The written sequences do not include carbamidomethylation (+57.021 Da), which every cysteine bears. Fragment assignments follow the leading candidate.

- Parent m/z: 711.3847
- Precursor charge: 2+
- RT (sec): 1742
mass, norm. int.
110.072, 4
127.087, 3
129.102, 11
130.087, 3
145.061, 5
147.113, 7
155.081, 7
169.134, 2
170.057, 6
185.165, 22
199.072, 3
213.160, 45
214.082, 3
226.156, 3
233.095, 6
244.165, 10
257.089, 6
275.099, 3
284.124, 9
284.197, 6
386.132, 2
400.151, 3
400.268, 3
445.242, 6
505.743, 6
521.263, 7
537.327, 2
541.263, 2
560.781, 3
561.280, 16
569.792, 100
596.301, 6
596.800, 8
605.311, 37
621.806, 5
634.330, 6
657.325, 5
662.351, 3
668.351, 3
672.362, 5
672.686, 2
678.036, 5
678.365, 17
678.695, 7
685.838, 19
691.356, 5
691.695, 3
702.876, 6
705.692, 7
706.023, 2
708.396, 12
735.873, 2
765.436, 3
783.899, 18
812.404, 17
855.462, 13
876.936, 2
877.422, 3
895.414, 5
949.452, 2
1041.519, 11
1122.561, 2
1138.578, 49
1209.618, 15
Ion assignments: y(1)+ 147.113, y(2)+ 244.165, y(3)+ 400.268, y(4)+ 537.327, y(6)+ 708.396, y(7)+ 855.462, y(9)+ 1041.519, y(9)++ 521.263, y(10)+ 1138.578, y(10)++ 569.792, y(11)+ 1209.618, y(11)++ 605.311, b(2)+ 213.160, b(3)+ 284.197, y(1)-H2O+ 129.102, y(1)-NH3+ 130.087, y(2)-H2O+ 226.156, y(6)-NH3+ 691.356, y(10)-H2O++ 560.781, y(10)-NH3++ 561.280, y(11)-H2O++ 596.301, y(11)-NH3++ 596.800, a(2)+ 185.165, precursor-NH3++ 702.876, internal-PG-CO 127.087, internal-PG 155.081, internal-PGE 284.124, imm. H 110.072
What it could be:
  VLAPGEFGNHRPK, confident
PTMs: none; Formula: C64H100N20O17; Theoretical neutral mass: 1420.7575 Da; Precursor error: -1.9 ppm; Cleavages seen: 9 of 12; Taxon: Homo sapiens; Neutral mass: 1420.755 Da

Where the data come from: Biological source: Homo sapiens. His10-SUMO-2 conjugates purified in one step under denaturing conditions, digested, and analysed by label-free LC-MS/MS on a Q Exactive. Recorded for this sample: strain: U2OS; treatment: untreated; time: 0 h; extract: His10-SUMO-2 conjugate purification (denaturing). For digestion, trypsin was used. Fragmentation: HCD.